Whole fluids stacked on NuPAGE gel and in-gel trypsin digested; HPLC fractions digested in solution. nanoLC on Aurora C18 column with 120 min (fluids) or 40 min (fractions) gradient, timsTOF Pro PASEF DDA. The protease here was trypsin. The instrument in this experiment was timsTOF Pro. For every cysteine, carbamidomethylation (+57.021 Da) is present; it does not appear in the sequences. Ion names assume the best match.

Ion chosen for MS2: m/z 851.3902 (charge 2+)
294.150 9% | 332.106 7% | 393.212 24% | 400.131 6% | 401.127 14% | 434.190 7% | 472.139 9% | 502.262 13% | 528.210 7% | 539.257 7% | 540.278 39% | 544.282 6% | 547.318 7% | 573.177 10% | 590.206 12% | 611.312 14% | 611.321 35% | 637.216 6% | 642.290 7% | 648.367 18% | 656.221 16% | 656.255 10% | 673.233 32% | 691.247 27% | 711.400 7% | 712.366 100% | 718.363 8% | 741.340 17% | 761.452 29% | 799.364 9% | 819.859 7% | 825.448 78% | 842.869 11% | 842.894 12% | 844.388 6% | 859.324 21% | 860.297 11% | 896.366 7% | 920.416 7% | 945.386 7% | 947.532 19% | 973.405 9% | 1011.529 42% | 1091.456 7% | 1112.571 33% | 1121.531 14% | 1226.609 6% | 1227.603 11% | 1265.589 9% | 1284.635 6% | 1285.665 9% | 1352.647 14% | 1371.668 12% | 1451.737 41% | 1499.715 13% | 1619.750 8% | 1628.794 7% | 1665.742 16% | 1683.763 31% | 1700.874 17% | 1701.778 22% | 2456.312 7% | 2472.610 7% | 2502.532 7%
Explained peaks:
294.150,y2
393.212,y3
540.278,y4
611.321,y5
712.366,y6
825.448,y7
1011.529,y8
1112.571,y9
1226.609,y10
1499.715,y13
332.106,b3
590.206,b6
691.247,b7
1091.456,b10
547.318,y5-CH4SO
648.367,y6-CH4SO
761.452,y7-CH4SO
947.532,y8-CH4SO
1352.647,y12-H2O
741.340,y13-H2O++
799.364,y14-NH3++
401.127,b4-H2O
573.177,b6-NH3
673.233,b7-H2O
859.324,b8-H2O
860.297,b8-NH3
842.869,parent-NH3++
502.262,int TWLT
Proposed peptides:
  SDESGNTWLTAFVM(ox)K (prob. 0.99)
Formula: C74H112N18O26S
Theoretical neutral mass: 1700.7716 Da
Matched intensity: 63%
Backbone bonds with an ion: 11 of 14
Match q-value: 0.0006
Stretches of unproven order: S1-D2, S4-G5, M14-K15